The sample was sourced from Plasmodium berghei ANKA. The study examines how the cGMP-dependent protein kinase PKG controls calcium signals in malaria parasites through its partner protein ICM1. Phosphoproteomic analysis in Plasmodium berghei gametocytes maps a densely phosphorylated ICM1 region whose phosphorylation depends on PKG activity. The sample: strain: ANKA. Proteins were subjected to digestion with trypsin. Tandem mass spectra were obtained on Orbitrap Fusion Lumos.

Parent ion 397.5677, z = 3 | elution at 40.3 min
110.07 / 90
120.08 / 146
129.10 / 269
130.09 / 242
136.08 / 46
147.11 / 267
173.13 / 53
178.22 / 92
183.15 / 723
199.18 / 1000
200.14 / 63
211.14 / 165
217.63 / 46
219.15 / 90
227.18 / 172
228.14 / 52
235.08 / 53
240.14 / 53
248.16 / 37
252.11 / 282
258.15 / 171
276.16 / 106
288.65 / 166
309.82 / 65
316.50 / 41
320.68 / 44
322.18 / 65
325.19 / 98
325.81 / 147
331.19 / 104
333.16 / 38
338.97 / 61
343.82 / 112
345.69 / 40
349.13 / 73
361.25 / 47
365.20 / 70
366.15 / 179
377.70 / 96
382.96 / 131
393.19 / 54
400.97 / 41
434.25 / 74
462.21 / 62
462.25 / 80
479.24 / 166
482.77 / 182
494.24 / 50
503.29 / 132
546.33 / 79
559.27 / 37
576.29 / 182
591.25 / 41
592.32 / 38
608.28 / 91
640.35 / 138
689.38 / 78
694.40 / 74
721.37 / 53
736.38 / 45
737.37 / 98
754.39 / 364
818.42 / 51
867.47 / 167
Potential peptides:
1. LLPINHNIEK | firm
Cleavages seen: 7 of 9; Protein match: Osmiophilic body protein G377 (PBANKA_1463000, A0A509B231); Species: Plasmodium berghei; Neutral mass: 1189.681 Da
What each peak is:
110.07 / 90 (H immonium)
120.08 / 146 (?)
129.10 / 269 (y1-H2O)
130.09 / 242 (y1-NH3)
136.08 / 46 (?)
147.11 / 267 (y1)
173.13 / 53 (?)
178.22 / 92 (?)
183.15 / 723 (internal LP-CO)
199.18 / 1000 (a2)
200.14 / 63 (internal IN-CO)
211.14 / 165 (internal LP)
217.63 / 46 (?)
219.15 / 90 (?)
227.18 / 172 (b2)
228.14 / 52 (internal IN)
235.08 / 53 (?)
240.14 / 53 (?)
248.16 / 37 (?)
252.11 / 282 (internal NH)
258.15 / 171 (y2-H2O)
276.16 / 106 (y2)
288.65 / 166 (?)
309.82 / 65 (?)
316.50 / 41 (?)
320.68 / 44 (y5 2+)
322.18 / 65 (y8 3+)
325.19 / 98 (internal PIN)
325.81 / 147 (?)
331.19 / 104 (?)
333.16 / 38 (?)
338.97 / 61 (?)
343.82 / 112 (?)
345.69 / 40 (?)
349.13 / 73 (?)
361.25 / 47 (?)
365.20 / 70 (internal INH)
366.15 / 179 (internal NHN)
377.70 / 96 (y6 2+)
382.96 / 131 (?)
393.19 / 54 (?)
400.97 / 41 (?)
434.25 / 74 (?)
462.21 / 62 (?)
462.25 / 80 (internal PINH)
479.24 / 166 (internal INHN)
482.77 / 182 (y8 2+)
494.24 / 50 (internal HNIE)
503.29 / 132 (y4)
546.33 / 79 (?)
559.27 / 37 (?)
576.29 / 182 (internal PINHN)
591.25 / 41 (?)
592.32 / 38 (?)
608.28 / 91 (?)
640.35 / 138 (y5)
689.38 / 78 (internal PINHNI)
694.40 / 74 (?)
721.37 / 53 (?)
736.38 / 45 (y6-H2O)
737.37 / 98 (y6-NH3)
754.39 / 364 (y6)
818.42 / 51 (?)
867.47 / 167 (y7)